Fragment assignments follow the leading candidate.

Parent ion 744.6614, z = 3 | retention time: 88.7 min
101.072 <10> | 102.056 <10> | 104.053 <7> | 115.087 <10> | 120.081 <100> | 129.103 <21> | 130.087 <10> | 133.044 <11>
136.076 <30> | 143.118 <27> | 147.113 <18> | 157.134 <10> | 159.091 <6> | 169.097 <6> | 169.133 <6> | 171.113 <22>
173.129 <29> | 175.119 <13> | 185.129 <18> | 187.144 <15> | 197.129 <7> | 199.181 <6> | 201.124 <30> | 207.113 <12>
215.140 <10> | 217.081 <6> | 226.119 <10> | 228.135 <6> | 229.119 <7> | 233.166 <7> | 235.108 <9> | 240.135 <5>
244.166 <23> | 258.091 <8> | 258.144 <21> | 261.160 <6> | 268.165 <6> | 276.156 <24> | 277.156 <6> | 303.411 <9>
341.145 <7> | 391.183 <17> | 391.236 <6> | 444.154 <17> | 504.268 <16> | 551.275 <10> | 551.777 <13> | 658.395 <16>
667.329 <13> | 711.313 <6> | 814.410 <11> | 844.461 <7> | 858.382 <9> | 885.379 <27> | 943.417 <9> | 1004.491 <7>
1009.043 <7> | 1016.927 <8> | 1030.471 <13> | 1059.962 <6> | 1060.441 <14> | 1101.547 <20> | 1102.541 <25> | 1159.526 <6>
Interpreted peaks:
ion	m/z
y1 +K	147.113
y2 +E	276.156
y3 +D	391.183
y4 +L	504.268
y5 +Y	667.329
y6 +F	814.410
y8 +SE	1030.471
y9 +E	1159.526
y14++	885.379
b2 +IS	201.124
y1-H2O	129.103
y1-NH3	130.087
y2-H2O	258.144
a2	173.129
SF-CO internal	207.113
ES internal	217.081
PQ internal	226.119
LD internal	229.119
SF internal	235.108
YL internal	277.156
DPQ internal	341.145
immonium Q	101.072
immonium E	102.056
immonium F	120.081
immonium Y	136.076
Candidate: ISFDPQDTFESEFYLDEK plus a sodium ion in place of a proton (+21.982 Da), site not determined, 90%
Neutral mass: 2230.962 Da

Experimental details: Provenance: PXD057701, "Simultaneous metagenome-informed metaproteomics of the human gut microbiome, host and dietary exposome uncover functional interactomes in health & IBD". Species listed for the study: Homo sapiens and Mus musculus. Digestion was done with trypsin. The experiment used HCD for fragmentation.